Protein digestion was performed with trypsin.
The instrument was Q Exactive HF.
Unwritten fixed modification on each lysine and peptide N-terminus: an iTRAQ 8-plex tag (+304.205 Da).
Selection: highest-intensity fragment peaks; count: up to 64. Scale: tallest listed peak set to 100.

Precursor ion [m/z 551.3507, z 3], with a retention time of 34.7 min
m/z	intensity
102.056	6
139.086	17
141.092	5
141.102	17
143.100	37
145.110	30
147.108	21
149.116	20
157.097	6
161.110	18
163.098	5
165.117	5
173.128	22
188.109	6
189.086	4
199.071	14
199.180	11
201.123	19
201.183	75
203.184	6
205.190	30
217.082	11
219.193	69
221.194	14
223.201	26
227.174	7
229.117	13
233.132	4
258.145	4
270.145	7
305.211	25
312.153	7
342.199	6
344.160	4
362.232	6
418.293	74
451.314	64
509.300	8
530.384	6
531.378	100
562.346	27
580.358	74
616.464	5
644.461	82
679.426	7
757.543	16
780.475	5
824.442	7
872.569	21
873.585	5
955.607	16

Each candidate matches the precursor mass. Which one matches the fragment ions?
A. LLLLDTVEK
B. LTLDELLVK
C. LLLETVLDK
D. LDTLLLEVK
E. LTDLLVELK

(A)

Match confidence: very strong, 99%
Fragment assignments:
102.056  immonium E
173.128  TV-CO internal
189.086  DT-CO internal
199.071  DT-H2O internal
199.180  LL-CO internal
201.123  TV internal
217.082  DT internal
227.174  LL internal
229.117  LD internal
305.211  cleaved tag
342.199  LLD internal
418.293  b(1)
451.314  y(1)
531.378  b(2)
562.346  y(2)-H2O
580.358  y(2)
616.464  a(3)
644.461  b(3)
679.426  y(3)
757.543  b(4)
780.475  y(4)
872.569  b(5)
955.607  b(6)-H2O